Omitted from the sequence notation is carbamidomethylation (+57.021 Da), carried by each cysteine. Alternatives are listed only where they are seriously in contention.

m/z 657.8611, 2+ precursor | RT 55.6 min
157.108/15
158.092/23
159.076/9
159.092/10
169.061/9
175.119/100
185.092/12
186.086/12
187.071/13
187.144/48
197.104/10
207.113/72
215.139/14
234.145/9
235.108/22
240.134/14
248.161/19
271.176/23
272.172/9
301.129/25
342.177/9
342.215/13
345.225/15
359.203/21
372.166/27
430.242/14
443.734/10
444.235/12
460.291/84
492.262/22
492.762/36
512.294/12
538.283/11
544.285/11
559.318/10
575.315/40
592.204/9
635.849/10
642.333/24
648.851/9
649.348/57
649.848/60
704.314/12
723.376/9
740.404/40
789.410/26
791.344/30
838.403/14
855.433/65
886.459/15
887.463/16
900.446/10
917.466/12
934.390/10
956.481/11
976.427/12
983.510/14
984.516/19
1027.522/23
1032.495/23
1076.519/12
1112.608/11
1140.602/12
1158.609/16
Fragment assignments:
175.12  y(1)
460.29  y(4)
575.32  y(5)
1158.61  y(11)
512.29  b(5)
740.40  b(7)
855.43  b(8)
956.48  b(9)
1027.52  b(10)
1140.60  b(11)
157.11  y(1)-18
158.09  y(1)-17
271.18  y(2)-17
342.22  y(3)-17
197.10  b(2)-17
723.38  b(7)-17
838.40  b(8)-17
1112.61  a(11)
648.85  precursor-18^2
649.35  precursor-17^2
186.09  internal-GQ
649.85  precursor-17^2 iso1
Sequences that fit:
#1 RGQAVLDDTALR (almost certain)
Modifications: none
Molecular formula: C54H95N19O19
Calculated monoisotopic mass: 1313.7052 Da
Precursor mass error: +1.9 ppm
Matched intensity: 47%
Cleavages seen: 7 of 11
Protein match: 2''-deoxycytidine 5''-triphosphate deaminase-like protein (SPO2498, Q5LQJ2)
Order not fixed by the main ion series: G2-V5, L6-D7
Apparently also in the isolation window: GVLHMMNNTGQSCNAPSR (3+, m/z 658.63): y(3) 359.20, y(4) 430.24, b(5) 538.28, y(5) 544.29, y(6) 704.31, y(7) 791.34, y(9) 976.43

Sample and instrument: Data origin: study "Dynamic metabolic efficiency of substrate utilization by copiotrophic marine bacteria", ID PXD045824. The study's record names Alteromonas macleodii and Ruegeria pomeroyi DSS-3. Experimental condition: strain: DSS-3; material: cells; medium: glucose + acetate. The peptides result from digestion with trypsin. Acquired on Orbitrap Fusion.